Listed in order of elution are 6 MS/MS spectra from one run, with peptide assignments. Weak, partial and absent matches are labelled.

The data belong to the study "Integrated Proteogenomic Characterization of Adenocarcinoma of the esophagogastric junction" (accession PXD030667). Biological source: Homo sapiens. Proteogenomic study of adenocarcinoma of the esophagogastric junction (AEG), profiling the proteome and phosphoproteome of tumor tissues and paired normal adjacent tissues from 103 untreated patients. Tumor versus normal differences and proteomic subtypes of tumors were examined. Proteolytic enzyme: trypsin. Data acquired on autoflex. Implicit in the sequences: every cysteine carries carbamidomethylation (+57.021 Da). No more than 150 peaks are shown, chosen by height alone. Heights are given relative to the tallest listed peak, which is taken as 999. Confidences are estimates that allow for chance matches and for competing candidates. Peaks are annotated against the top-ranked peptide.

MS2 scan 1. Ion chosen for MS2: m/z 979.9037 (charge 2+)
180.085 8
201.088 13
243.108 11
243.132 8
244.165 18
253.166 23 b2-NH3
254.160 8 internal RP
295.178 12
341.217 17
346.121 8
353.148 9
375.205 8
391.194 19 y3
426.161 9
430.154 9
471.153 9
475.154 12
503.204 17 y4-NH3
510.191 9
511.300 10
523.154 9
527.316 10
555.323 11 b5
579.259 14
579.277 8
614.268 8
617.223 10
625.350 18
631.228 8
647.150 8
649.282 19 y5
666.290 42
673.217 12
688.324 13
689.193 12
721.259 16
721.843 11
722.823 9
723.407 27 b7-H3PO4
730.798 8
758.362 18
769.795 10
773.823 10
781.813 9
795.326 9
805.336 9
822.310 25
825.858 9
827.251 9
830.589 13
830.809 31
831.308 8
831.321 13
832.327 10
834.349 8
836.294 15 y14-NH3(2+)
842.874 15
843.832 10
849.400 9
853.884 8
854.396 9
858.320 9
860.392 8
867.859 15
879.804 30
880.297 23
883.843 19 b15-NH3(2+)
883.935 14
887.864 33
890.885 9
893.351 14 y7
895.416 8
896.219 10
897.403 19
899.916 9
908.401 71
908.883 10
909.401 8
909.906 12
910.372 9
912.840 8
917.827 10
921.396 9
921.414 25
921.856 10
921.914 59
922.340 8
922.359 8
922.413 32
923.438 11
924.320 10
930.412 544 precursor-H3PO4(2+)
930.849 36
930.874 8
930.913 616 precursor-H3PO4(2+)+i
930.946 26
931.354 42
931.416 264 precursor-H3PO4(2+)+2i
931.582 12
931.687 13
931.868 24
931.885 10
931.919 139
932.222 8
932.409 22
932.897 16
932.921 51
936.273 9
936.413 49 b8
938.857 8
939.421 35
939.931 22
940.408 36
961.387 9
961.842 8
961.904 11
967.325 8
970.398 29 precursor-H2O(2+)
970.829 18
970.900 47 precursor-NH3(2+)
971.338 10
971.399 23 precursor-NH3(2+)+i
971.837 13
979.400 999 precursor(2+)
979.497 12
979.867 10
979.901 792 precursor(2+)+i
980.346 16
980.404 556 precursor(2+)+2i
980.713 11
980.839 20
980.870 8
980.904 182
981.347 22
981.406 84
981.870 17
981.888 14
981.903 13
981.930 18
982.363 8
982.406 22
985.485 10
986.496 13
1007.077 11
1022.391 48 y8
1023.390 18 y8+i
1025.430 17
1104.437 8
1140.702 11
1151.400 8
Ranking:
1. LRPSTS[+79.9663]VDEEDEESER with an M+1 precursor, probability 45%
2. another sequence or form, probability 55%

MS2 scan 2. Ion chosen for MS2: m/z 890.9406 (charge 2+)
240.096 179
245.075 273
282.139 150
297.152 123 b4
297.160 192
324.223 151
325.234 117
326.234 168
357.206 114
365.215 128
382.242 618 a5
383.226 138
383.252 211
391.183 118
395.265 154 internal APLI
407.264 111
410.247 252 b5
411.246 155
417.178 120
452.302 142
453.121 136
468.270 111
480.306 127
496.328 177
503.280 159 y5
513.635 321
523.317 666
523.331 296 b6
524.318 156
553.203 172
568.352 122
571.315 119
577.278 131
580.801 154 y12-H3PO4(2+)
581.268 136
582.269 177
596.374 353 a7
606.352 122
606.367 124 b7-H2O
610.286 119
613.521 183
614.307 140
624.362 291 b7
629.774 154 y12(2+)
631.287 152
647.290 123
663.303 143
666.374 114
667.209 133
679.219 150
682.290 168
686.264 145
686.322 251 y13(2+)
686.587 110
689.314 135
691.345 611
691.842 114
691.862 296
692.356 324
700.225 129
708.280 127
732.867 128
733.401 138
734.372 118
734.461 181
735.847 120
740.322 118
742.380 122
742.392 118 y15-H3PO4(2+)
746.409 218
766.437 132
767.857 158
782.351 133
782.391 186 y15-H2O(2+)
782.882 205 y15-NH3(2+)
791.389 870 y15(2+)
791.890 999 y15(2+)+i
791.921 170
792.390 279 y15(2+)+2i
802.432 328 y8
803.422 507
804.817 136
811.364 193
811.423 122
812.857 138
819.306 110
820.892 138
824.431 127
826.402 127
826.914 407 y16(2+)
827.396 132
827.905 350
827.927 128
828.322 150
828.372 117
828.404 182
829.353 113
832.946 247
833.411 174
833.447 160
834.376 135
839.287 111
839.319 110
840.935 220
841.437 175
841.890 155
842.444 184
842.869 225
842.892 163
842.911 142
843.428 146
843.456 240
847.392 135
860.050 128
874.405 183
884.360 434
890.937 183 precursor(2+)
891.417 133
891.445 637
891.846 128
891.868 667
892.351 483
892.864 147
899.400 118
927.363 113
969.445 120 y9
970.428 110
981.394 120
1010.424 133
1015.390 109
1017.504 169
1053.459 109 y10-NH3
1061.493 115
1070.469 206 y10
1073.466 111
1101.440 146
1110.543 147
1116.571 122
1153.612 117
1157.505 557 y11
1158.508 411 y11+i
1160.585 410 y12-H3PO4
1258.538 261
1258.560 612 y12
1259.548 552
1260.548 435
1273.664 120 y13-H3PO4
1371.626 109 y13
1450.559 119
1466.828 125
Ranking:
1. AGAPLITSTS[+79.9663]PTTATSPK, probability 65%
2. AGAPLITST[+79.9663]SPTTATSPK, probability 20%
3. AGAPLITS[+79.9663]TSPTTATSPK, probability 10%
Same sequence; the site is what is uncertain.

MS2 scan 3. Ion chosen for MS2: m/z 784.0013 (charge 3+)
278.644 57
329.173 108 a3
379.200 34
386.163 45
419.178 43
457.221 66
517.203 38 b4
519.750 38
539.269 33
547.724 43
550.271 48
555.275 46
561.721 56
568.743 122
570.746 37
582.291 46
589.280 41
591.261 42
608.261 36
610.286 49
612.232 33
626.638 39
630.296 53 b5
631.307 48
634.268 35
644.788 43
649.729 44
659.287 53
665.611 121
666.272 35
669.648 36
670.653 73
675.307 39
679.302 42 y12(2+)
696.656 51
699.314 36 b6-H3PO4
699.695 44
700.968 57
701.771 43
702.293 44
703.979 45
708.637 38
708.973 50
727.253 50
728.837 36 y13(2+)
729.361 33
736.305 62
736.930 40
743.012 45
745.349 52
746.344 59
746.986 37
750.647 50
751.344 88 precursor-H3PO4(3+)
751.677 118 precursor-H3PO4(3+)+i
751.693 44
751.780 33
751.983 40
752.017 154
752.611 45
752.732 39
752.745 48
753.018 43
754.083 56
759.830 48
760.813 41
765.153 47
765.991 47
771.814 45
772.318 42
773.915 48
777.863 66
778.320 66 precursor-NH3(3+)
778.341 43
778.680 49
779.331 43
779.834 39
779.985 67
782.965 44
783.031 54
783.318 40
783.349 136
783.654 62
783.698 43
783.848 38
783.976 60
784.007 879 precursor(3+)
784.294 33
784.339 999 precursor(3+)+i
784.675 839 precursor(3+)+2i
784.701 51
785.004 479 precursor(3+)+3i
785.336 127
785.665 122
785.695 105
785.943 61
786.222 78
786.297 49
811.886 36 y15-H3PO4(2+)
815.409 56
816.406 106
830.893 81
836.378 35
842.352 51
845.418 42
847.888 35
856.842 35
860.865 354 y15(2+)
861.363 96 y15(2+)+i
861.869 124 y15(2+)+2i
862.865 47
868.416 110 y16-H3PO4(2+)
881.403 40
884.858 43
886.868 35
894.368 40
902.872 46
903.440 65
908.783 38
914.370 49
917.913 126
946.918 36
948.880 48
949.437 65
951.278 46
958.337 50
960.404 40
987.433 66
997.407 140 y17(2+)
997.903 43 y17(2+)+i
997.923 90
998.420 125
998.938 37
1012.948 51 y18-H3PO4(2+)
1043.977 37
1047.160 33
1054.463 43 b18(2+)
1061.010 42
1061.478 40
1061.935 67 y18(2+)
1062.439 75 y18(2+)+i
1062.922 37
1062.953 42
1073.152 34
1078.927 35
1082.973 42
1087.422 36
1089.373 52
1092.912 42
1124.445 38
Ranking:
1. LNECIS[+79.9663]PVANEMNHLPAHSH, probability 25%
2. another sequence or form, probability 75%

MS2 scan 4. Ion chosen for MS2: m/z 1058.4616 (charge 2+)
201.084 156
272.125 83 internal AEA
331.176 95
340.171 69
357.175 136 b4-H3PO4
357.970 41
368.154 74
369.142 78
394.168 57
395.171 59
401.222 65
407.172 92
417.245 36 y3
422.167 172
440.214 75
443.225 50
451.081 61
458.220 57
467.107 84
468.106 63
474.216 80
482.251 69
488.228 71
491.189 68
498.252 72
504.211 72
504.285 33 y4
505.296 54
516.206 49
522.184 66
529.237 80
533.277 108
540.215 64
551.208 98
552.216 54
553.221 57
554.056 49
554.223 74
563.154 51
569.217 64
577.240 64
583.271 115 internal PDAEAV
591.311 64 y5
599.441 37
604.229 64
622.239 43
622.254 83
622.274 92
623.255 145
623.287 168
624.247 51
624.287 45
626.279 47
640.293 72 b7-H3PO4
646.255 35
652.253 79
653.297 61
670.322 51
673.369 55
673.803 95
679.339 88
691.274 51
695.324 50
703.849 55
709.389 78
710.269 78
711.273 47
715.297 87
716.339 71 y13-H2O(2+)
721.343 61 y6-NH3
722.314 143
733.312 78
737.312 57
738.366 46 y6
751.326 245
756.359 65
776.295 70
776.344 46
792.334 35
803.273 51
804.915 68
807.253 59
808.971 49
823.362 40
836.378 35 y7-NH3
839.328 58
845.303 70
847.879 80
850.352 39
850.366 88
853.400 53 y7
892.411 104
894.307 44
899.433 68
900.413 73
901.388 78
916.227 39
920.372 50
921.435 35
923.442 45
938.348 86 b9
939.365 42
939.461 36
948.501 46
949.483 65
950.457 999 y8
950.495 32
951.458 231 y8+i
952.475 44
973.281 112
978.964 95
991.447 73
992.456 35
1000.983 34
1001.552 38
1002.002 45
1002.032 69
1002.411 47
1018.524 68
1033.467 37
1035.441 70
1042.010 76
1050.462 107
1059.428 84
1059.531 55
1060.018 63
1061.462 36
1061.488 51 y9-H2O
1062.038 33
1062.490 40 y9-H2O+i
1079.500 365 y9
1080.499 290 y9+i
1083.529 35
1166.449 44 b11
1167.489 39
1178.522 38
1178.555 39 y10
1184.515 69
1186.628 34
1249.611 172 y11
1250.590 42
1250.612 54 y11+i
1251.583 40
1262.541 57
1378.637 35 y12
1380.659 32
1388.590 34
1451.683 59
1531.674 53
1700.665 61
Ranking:
1. SLSS[+79.9663]PDAEAVEPDFSSIER, probability 65%
2. S[+79.9663]LSSPDAEAVEPDFSSIER, probability 20%
3. SLS[+79.9663]SPDAEAVEPDFSSIER, probability 10%
Same sequence; the site is what is uncertain.

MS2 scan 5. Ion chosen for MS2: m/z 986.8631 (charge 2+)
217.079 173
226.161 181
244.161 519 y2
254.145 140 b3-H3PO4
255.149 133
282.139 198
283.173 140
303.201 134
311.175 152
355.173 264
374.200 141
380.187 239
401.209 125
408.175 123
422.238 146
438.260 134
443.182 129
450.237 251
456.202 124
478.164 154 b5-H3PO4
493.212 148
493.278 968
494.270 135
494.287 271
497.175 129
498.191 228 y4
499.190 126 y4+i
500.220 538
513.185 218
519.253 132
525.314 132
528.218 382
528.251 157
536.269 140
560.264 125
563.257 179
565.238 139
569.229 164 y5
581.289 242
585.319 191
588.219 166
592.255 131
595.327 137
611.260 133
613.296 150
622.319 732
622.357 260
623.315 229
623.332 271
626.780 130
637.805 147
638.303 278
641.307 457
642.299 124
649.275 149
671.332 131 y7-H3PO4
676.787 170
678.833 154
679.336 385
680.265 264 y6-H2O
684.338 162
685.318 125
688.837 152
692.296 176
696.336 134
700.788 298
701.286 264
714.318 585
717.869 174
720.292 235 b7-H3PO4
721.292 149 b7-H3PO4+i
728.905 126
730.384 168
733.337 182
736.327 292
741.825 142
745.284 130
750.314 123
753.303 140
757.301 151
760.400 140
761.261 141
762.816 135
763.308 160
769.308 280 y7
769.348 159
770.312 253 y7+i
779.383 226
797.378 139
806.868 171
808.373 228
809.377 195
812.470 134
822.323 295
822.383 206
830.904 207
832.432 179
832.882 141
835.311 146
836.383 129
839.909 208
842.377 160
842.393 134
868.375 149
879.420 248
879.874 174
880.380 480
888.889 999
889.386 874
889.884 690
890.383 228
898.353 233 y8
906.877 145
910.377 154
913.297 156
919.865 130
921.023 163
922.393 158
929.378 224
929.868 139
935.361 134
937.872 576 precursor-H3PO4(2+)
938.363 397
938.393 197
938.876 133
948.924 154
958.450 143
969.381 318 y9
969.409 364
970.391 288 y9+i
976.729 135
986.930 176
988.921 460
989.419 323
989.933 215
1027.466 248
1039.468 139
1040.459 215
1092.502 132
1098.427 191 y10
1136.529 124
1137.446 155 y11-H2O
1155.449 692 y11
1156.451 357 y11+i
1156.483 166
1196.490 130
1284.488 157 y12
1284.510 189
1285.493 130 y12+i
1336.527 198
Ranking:
1. AS[+79.9663]LGS[+79.9663]LEGEAEAEASS[+79.9663]PK, probability 85%
2. AS[+79.9663]LGS[+79.9663]LEGEAEAEAS[+79.9663]SPK, probability 10%
Same sequence; the site is what is uncertain.

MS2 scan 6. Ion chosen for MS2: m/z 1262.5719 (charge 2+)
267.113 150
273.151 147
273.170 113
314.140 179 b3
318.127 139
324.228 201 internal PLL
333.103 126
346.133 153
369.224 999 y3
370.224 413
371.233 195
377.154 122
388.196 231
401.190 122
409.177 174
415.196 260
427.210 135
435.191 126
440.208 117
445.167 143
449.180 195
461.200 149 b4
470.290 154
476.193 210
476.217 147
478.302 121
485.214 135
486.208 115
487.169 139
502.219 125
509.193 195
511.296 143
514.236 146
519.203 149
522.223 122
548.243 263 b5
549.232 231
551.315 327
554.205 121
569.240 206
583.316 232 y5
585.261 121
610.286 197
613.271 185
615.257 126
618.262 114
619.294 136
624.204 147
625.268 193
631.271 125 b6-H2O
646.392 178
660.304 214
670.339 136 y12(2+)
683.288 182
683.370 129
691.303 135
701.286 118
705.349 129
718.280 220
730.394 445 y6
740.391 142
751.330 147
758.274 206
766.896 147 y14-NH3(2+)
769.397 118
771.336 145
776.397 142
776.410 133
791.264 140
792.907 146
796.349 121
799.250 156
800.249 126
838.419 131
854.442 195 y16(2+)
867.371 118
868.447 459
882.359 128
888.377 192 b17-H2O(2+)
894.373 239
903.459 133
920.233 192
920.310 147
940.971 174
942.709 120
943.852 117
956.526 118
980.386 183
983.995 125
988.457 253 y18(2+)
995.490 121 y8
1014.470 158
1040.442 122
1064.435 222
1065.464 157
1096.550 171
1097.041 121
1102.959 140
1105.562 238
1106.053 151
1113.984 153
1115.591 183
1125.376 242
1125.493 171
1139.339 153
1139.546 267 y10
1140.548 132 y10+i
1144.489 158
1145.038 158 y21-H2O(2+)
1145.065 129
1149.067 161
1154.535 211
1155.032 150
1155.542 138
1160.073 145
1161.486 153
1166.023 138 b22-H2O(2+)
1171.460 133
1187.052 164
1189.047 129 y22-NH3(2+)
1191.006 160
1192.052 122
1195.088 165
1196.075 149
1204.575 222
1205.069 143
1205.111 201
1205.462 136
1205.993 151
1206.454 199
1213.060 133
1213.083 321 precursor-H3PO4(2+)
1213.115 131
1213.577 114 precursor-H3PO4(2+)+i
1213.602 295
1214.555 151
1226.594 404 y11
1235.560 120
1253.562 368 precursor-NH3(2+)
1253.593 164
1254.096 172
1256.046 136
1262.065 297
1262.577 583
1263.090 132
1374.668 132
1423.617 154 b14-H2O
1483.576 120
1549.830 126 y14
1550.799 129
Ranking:
1. ESPFSTS[+79.9663]ASPLLSGSQHFDVPPR with an M+1 precursor, probability 20%
2. ES[+79.9663]PFSTSASPLLSGSQHFDVPPR with an M+1 precursor, probability 15%
3. ESPFS[+79.9663]TSASPLLSGSQHFDVPPR with an M+1 precursor, probability 5%
4. ESPFSTSAS[+79.9663]PLLSGSQHFDVPPR with an M+1 precursor, probability 5%
5. another sequence or form, probability 55%
Same sequence; the site is what is uncertain.